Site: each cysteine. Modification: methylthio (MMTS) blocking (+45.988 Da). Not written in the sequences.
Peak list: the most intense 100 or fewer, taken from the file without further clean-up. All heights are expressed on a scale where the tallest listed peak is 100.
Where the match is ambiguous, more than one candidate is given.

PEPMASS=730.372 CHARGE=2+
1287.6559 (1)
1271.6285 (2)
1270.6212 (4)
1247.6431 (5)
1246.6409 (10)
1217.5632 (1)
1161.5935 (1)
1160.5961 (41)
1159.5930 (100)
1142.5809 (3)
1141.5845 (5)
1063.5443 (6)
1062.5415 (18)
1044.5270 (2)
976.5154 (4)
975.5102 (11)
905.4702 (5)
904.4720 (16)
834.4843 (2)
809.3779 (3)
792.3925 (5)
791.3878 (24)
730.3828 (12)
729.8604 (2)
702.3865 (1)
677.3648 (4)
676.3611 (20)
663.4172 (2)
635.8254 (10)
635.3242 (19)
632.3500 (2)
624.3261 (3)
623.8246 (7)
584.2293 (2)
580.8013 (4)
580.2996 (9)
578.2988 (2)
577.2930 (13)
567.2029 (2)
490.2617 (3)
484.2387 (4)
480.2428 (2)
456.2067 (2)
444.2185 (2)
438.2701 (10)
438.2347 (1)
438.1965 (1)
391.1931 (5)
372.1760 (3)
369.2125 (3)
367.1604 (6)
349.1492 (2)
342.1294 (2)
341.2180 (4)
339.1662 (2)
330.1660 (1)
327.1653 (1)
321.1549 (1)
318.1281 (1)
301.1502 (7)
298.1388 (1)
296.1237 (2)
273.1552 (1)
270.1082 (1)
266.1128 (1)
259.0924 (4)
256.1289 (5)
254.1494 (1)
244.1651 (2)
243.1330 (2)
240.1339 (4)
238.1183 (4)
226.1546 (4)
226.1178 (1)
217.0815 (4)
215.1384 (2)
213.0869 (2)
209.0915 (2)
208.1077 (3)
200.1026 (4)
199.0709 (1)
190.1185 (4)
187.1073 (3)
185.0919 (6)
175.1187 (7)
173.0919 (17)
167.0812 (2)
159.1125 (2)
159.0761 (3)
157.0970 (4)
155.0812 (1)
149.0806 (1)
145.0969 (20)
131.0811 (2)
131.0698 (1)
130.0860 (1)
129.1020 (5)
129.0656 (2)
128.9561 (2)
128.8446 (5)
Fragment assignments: 175.1187 (y1 +R) | 391.1931 (y3 +SE) | 490.2617 (y4 +V) | 577.2930 (y5 +S) | 676.3611 (y6 +V) | 791.3878 (y7 +D) | 904.4720 (y8 +L) | 975.5102 (y9 +A) | 1062.5415 (y10 +S) | 1159.5930 (y11 +P) | 580.2996 (y11++) | 1287.6559 (y12 +Q) | 173.0919 (b2 +TA) | 301.1502 (b3 +Q) | 1044.5270 (y10-H2O) | 1141.5845 (y11-H2O) | 1270.6212 (y12-NH3) | 635.3242 (y12-H2O++) | 155.0812 (b2-H2O) | 145.0969 (a2) | 273.1552 (a3) | 131.0811 (int(SA-CO)) | 157.0970 (int(PS-CO)) | 159.0761 (int(SA)) | 159.1125 (int(VS-CO)) | 167.0812 (int(PS-H2O)) | 185.0919 (int(PS)) | 187.1073 (int(VS)) | 199.0709 (int(SE-H2O)) | 200.1026 (int(AQ)) | 217.0815 (int(SE)) | 226.1178 (int(QP)) | 238.1183 (int(PSA-H2O)) | 256.1289 (int(PSA)) | 369.2125 (int(PSAL)) | 484.2387 (int(PSALD)) | 578.2988 (y5 isotope) | 580.8013 (y11++ isotope) | 635.8254 (y12-H2O++ isotope) | 677.3648 (y6 isotope) | 792.3925 (y7 isotope) | 905.4702 (y8 isotope) | 976.5154 (y9 isotope) | 1063.5443 (y10 isotope) | 1142.5809 (y11-H2O isotope) | 1160.5961 (y11 isotope) | 1161.5935 (y11 2nd isotope) | 1271.6285 (y12-NH3 isotope)
Best hit: TAQPSALDVSVSER - 0.99
Modifications: none
Intensity explained: 75%
Cleavages seen: 11 of 13
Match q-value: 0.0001
Protein: ABC transporter domain-containing protein (AXG93_4343s1270, A0A176VU79)
Position in protein: 104-117
Taxon: Marchantia polymorpha
Order taken from the database: T1-A2, S12-E13

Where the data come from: The biological material was derived from Marchantia polymorpha. The digest was prepared with trypsin. Tandem mass spectra were obtained on Orbitrap Exploris 480 by means of HCD fragmentation.